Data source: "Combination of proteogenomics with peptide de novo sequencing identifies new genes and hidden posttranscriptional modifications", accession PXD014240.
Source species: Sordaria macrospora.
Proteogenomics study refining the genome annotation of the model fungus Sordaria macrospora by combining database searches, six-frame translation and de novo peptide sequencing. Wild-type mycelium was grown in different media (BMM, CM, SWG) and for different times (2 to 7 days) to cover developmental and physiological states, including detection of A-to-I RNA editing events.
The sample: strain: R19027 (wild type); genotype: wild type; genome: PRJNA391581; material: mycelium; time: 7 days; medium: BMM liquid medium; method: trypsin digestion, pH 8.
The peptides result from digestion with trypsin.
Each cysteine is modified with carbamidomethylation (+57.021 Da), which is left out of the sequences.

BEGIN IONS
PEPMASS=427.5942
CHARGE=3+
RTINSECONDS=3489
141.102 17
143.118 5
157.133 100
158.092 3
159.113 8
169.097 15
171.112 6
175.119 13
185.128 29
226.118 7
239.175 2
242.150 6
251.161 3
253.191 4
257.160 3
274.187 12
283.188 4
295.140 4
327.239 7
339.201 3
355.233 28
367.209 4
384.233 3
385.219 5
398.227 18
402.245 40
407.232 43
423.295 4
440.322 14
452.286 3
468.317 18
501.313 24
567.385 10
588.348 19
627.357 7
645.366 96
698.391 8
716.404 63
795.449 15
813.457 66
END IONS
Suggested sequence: AILGLPAGSVQVR
Certainty: 99%
Modified residues: none | Error: -0.4 ppm | Share of listed intensity explained: 93% | Bond coverage: 10 of 12 | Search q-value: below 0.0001 | Source protein: Uncharacterized protein (SMACR_08187, A0A8S8ZLK3) | Protein positions: 107-119 | Organism: Sordaria macrospora | Observed mass: 1279.761 Da
Marked peaks: 175.119 [y1], 274.187 [y2], 402.245 [y3], 501.313 [y4], 251.161 [y4^2], 588.348 [y5], 645.366 [y6], 716.404 [y7], 813.457 [y8], 407.232 [y8^2], 185.128 [b2], 355.233 [b4], 468.317 [b5], 158.092 [y1-NH3], 257.160 [y2-NH3], 384.233 [y3-H2O], 385.219 [y3-NH3], 627.357 [y6-H2O], 698.391 [y7-H2O], 795.449 [y8-H2O], 398.227 [y8-H2O^2], 157.133 [a2], 327.239 [a4], 440.322 [a5], 141.102 [int. PA-CO], 143.118 [int. LG-CO], 169.097 [int. PA], 171.112 [int. LG], 226.118 [int. PAG], 339.201 [int. GLPA]